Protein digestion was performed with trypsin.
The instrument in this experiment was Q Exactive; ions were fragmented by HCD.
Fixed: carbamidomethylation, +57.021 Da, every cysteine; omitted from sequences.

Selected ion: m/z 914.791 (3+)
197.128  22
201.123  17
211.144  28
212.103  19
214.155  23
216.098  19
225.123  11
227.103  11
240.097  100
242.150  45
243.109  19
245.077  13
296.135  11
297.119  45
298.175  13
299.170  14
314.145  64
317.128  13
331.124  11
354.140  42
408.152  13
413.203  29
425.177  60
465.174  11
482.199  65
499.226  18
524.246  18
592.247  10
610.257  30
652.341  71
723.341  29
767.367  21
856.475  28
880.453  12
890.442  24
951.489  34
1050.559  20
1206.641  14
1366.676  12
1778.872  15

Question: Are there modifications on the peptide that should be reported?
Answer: Yes, it has cyclisation to pyroglutamate on the N-terminus.

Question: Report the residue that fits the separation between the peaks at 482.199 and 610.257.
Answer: The two peaks differ by 128.058; this matches glutamine (Q), residue mass 128.059.

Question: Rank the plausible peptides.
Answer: [Gln->pyro-Glu]-QQGQGQIQLPLSDCGVVALDYRGEK
How sure: 0.99

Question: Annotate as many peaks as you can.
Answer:
  652.341 y(5)
  767.367 y(6)
  880.453 y(7)
  951.489 y(8)
  1050.559 y(9)
  1206.641 y(11)
  1366.676 y(12)
  1778.872 y(16)
  240.097 b(2)
  297.119 b(3)
  425.177 b(4)
  482.199 b(5)
  610.257 b(6)
  723.341 b(7)
  408.152 b(4)-17
  465.174 b(5)-17
  592.247 b(6)-18
  212.103 a(2)
  201.123 internal LS
  211.144 internal LP
  214.155 internal QI-28
  242.150 internal QI
  243.109 internal GQG
  298.175 internal PLS
  299.170 internal GQI
  314.145 internal QGQ
  317.128 internal CGV
  413.203 internal PLSD

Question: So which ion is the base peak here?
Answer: The peak at m/z 240.097 belongs to b(2), i.e. the first 2 residues (QQ), charge 1+.

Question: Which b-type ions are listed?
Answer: b2, b3, b4, b5, b6 and b7.

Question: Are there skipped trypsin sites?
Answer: 1, C-terminal to R22.

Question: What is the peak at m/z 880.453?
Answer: m/z 880.453 is identified as y(7), representing the last 7 residues (LDYRGEK), charge 1+.